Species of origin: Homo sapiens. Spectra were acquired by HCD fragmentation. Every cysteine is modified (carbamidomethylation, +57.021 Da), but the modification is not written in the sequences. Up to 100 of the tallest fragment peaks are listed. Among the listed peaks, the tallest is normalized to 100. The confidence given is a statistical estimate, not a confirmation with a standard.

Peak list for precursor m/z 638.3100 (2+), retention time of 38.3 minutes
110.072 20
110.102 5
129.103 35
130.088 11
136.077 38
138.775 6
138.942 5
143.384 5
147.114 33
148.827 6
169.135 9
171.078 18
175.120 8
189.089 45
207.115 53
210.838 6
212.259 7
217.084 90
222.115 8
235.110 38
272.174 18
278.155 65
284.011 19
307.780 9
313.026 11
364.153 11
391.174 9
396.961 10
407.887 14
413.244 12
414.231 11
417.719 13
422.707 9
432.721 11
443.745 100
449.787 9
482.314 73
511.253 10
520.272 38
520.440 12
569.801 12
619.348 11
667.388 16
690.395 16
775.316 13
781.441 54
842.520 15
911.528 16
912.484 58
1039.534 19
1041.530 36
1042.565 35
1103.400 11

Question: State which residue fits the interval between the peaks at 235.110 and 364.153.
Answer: Measured gap 129.043 versus residue mass 129.043: a match to glutamate (E).

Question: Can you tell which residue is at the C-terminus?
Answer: Arginine [R].

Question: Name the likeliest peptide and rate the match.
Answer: {"AYEMNGQPLPR": "99%"}

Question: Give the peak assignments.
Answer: [(136.077, "Y immonium"), (175.120, "y1"), (207.115, "a2"), (235.110, "b2"), (272.174, "y2"), (364.153, "b3"), (482.314, "y4"), (667.388, "y6"), (781.441, "y7"), (912.484, "y8"), (1041.530, "y9")]

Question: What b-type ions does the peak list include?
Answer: b2 and b3.